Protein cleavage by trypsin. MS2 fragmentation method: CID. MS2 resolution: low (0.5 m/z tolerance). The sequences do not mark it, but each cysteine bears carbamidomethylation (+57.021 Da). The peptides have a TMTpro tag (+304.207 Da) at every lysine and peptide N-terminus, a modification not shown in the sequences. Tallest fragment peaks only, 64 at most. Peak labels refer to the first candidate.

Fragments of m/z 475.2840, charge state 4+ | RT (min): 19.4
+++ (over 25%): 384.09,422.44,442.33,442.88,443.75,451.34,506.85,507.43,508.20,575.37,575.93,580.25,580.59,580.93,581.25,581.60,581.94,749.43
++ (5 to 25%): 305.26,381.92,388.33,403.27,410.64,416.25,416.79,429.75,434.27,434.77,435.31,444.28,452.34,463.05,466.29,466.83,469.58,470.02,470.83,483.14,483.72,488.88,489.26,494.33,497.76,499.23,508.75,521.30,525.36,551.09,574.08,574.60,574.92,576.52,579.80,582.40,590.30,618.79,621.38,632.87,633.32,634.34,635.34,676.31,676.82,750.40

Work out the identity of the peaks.
451.34: y1
575.37: y4^2+
384.09: y4^3+
632.87: y5^2+
434.27: b1
521.30: b2
634.34: b3
749.43: b4
443.75: b5^2+
499.23: b6-H2O^2+
452.34: y1 isotope
635.34: b3 isotope
750.40: b4 isotope

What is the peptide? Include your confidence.
ESIDHEKK (99%)

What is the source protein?
Ribosomal protein S6 kinase alpha-3 (RPS6KA3, P51812), residues 217 to 224.

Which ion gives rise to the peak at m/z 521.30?
m/z 521.30 is due to b2, that is, the first 2 residues (ES), charge 1+.